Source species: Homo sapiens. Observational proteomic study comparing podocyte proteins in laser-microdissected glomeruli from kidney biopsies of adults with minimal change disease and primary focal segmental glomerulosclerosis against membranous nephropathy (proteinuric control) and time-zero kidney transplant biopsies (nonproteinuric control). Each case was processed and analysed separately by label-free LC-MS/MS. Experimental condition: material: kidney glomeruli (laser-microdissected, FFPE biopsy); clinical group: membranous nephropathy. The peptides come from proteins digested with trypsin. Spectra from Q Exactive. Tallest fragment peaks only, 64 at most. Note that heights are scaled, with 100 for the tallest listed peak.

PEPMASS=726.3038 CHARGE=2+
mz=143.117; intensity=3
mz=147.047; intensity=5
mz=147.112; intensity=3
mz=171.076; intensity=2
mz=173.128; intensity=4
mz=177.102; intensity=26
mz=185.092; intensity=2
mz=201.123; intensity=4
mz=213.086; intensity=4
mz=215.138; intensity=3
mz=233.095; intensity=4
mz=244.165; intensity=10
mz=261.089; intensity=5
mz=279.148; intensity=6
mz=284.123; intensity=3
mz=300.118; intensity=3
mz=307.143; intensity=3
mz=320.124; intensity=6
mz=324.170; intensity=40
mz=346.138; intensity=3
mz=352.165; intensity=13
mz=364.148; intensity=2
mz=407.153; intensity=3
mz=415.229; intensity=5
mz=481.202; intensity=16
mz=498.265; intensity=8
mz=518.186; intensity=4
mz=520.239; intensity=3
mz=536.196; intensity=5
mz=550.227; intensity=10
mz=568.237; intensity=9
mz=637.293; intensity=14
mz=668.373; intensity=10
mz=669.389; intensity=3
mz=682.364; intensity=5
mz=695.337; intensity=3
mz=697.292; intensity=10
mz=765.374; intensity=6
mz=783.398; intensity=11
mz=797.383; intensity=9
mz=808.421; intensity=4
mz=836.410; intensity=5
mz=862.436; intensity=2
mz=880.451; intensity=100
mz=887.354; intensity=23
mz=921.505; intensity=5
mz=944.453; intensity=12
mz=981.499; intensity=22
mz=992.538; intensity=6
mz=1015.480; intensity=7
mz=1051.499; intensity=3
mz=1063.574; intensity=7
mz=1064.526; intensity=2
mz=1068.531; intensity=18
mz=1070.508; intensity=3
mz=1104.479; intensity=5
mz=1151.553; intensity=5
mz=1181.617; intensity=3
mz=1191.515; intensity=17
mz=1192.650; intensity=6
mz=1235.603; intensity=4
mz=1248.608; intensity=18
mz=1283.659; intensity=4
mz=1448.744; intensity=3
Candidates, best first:
#1 MESC[Carbamidomethyl]FDFTLC[Propionamide]K (confidence 30%)
Explained peaks:
mz=143.117; intensity=3; id=?
mz=147.047; intensity=5; id=?
mz=147.112; intensity=3; id=y1
mz=171.076; intensity=2; id=?
mz=173.128; intensity=4; id=?
mz=177.102; intensity=26; id=?
mz=185.092; intensity=2; id=?
mz=201.123; intensity=4; id=?
mz=213.086; intensity=4; id=?
mz=215.138; intensity=3; id=?
mz=233.095; intensity=4; id=a2
mz=244.165; intensity=10; id=?
mz=261.089; intensity=5; id=b2
mz=279.148; intensity=6; id=?
mz=284.123; intensity=3; id=?
mz=300.118; intensity=3; id=?
mz=307.143; intensity=3; id=?
mz=320.124; intensity=6; id=a3
mz=324.170; intensity=40; id=?
mz=346.138; intensity=3; id=?
mz=352.165; intensity=13; id=?
mz=364.148; intensity=2; id=?
mz=407.153; intensity=3; id=?
mz=415.229; intensity=5; id=?
mz=481.202; intensity=16; id=?
mz=498.265; intensity=8; id=?
mz=518.186; intensity=4; id=?
mz=520.239; intensity=3; id=?
mz=536.196; intensity=5; id=?
mz=550.227; intensity=10; id=?
mz=568.237; intensity=9; id=?
mz=637.293; intensity=14; id=?
mz=668.373; intensity=10; id=?
mz=669.389; intensity=3; id=?
mz=682.364; intensity=5; id=y5
mz=695.337; intensity=3; id=?
mz=697.292; intensity=10; id=?
mz=765.374; intensity=6; id=?
mz=783.398; intensity=11; id=?
mz=797.383; intensity=9; id=y6
mz=808.421; intensity=4; id=?
mz=836.410; intensity=5; id=?
mz=862.436; intensity=2; id=?
mz=880.451; intensity=100; id=?
mz=887.354; intensity=23; id=?
mz=921.505; intensity=5; id=?
mz=944.453; intensity=12; id=y7
mz=981.499; intensity=22; id=?
mz=992.538; intensity=6; id=?
mz=1015.480; intensity=7; id=?
mz=1051.499; intensity=3; id=?
mz=1063.574; intensity=7; id=?
mz=1064.526; intensity=2; id=?
mz=1068.531; intensity=18; id=?
mz=1070.508; intensity=3; id=?
mz=1104.479; intensity=5; id=y8
mz=1151.553; intensity=5; id=?
mz=1181.617; intensity=3; id=?
mz=1191.515; intensity=17; id=y9
mz=1192.650; intensity=6; id=?
mz=1235.603; intensity=4; id=?
mz=1248.608; intensity=18; id=?
mz=1283.659; intensity=4; id=?
mz=1448.744; intensity=3; id=?